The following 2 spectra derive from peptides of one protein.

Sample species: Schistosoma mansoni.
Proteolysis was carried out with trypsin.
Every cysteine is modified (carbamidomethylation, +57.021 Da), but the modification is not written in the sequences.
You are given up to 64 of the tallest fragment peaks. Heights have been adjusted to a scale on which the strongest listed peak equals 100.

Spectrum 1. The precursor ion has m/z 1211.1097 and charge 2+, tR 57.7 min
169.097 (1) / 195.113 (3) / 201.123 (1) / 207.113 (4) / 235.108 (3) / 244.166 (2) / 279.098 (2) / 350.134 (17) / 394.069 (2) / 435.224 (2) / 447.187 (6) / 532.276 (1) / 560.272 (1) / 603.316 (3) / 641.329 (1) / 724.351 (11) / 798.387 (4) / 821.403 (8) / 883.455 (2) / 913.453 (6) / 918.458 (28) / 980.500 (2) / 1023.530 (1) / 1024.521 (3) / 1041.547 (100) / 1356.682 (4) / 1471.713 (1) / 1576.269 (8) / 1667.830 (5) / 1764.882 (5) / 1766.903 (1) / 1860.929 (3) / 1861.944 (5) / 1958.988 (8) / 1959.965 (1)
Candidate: AYDIPPPPVDISDPRFPGNEPK (confidence 99%)
Marked peaks: 195.113 -> int. PP | 201.123 -> int. IS | 207.113 -> a2 | 235.108 -> b2 | 244.166 -> y2 | 279.098 -> int. YD | 350.134 -> b3 | 532.276 -> a5 | 560.272 -> b5 | 603.316 -> int. PPPPVD | 641.329 -> y6 | 1023.530 -> y9-H2O | 1024.521 -> y9-NH3 | 1041.547 -> y9 | 1356.682 -> y12 | 1471.713 -> y13 | 1667.830 -> y15 | 1764.882 -> y16 | 1860.929 -> b17-NH3 | 1861.944 -> y17 | 1958.988 -> y18

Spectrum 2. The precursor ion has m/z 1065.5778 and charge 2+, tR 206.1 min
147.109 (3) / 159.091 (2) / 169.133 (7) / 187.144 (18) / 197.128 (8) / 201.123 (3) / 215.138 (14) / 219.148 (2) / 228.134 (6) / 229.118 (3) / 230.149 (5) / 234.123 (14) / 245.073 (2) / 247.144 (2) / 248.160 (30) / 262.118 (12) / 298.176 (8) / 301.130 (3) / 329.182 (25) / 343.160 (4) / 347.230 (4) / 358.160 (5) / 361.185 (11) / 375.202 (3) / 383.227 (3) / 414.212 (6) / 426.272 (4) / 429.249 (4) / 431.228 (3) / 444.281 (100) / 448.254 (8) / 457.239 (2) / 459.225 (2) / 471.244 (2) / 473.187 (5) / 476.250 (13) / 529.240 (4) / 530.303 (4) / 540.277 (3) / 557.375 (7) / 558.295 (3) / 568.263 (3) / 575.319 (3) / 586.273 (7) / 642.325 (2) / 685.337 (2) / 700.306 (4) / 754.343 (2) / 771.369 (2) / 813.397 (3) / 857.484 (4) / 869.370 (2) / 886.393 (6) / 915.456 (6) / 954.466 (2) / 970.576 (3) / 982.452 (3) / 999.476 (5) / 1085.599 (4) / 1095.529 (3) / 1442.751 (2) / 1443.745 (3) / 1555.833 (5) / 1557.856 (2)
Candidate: TLNFVLDELDLNWIPVTK (confidence 99%)
Marked peaks: 159.091 -> immonium W | 187.144 -> a2 | 197.128 -> b2-H2O | 201.123 -> int. VT | 215.138 -> b2 | 219.148 -> int. FV-CO | 228.134 -> int. LN | 229.118 -> int. LD | 230.149 -> y2-H2O | 234.123 -> int. NF-CO | 247.144 -> int. FV | 248.160 -> y2 | 262.118 -> int. NF | 298.176 -> int. PVT | 301.130 -> int. NW | 329.182 -> b3 | 343.160 -> int. DLN | 347.230 -> y3 | 358.160 -> int. LDE | 361.185 -> int. NFV | 375.202 -> int. LNF | 414.212 -> int. LNW | 426.272 -> y4-H2O | 444.281 -> y4 | 448.254 -> a4 | 459.225 -> b4-NH3 | 471.244 -> int. LDEL | 473.187 -> int. DELD | 476.250 -> b4 | 529.240 -> int. DLNW | 558.295 -> b5-NH3 | 575.319 -> b5 | 857.484 -> y7 | 970.576 -> y8 | 1085.599 -> y9 | 1442.751 -> y12 | 1443.745 -> y12 isotope | 1555.833 -> y13

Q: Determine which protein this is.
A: 2,3-bisphosphoglycerate-dependent phosphoglycerate mutase (Smp_096760, G4VJD5).

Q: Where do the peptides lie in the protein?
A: TLNFVLDELDLNWIPVTK (66-83), AYDIPPPPVDISDPRFPGNEPK (118-139).

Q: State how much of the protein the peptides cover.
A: The protein has 250 residues and they cover 40 of them (16%).